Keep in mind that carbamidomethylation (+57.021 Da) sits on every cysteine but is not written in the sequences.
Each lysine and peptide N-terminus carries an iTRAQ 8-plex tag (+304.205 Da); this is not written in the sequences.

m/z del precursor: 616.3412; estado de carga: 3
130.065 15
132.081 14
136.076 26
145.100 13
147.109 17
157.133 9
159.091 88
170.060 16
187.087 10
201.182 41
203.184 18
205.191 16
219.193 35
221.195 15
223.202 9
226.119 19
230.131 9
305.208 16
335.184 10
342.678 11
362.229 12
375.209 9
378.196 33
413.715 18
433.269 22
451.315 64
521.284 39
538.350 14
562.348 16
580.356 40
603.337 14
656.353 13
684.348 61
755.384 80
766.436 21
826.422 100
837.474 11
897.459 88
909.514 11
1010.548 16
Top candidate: SEYAAALAWEK
Posterior probability: 99%
Not ruled out: -
Monoisotopic mass: 1846.0086 Da | Precursor error: -3.7 ppm | Bonds covered: 9 of 10 | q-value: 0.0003 | Precursor neutral mass: 1846.002 Da | Stretches of unproven order: S1-E2
Ion assignments: b5 at 826.422, b6 at 897.459, imm. W at 159.091, b4 at 755.384, y1 at 451.315, b3 at 684.348, y2 at 580.356, b2 at 521.284, imm. Y at 136.076, y3 at 766.436, y2-H2O at 562.348, b7 at 1010.548, a3 at 656.353, y4 at 837.474, y3-NH3²⁺ at 375.209

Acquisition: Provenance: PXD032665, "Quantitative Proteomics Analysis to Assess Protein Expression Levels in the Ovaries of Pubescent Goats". Source species: Capra hircus. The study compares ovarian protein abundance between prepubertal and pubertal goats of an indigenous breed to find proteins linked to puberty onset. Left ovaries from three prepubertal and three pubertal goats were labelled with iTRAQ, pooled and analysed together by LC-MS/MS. Proteolysis: trypsin. These spectra were measured on Q Exactive HF.